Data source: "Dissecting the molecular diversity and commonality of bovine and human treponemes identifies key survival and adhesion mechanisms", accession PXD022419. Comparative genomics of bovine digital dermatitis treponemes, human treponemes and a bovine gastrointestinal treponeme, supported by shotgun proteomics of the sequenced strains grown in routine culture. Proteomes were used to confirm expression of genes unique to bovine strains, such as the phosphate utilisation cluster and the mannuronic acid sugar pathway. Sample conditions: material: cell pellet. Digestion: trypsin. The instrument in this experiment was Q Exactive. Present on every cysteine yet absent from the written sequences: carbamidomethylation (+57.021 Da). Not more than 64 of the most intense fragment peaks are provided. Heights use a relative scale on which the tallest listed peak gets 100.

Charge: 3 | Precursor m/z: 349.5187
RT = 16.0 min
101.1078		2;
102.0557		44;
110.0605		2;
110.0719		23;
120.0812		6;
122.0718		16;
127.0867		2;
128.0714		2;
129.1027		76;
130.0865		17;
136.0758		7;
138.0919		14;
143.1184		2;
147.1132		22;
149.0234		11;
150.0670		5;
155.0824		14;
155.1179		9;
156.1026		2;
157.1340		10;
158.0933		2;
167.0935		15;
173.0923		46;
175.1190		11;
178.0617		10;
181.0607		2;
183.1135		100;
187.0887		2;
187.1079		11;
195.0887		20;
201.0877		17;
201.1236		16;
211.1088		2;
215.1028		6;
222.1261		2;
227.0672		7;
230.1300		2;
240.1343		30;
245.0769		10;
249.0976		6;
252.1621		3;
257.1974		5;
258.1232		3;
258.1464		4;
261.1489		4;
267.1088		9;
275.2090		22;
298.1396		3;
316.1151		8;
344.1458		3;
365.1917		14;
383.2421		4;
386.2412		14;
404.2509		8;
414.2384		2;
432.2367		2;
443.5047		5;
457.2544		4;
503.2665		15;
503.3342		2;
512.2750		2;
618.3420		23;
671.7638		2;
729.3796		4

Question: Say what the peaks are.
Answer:
101.1078: K immonium
102.0557: a1
129.1027: y1-18
130.0865: y1-17
147.1132: y1
201.1236: a2
211.1088: b2-18
252.1621: y4^2
257.1974: y2-18
275.2090: y2
316.1151: AED internal
344.1458: EDV internal
365.1917: y6-18^2
386.2412: y3-18
404.2509: y3
618.3420: y5
729.3796: y6-18

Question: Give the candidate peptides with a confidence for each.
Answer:
- EVAEDVEKK	almost certain

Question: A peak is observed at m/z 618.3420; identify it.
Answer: At m/z 618.3420: y5, corresponding to the last 5 residues (DVEKK), charge 1+.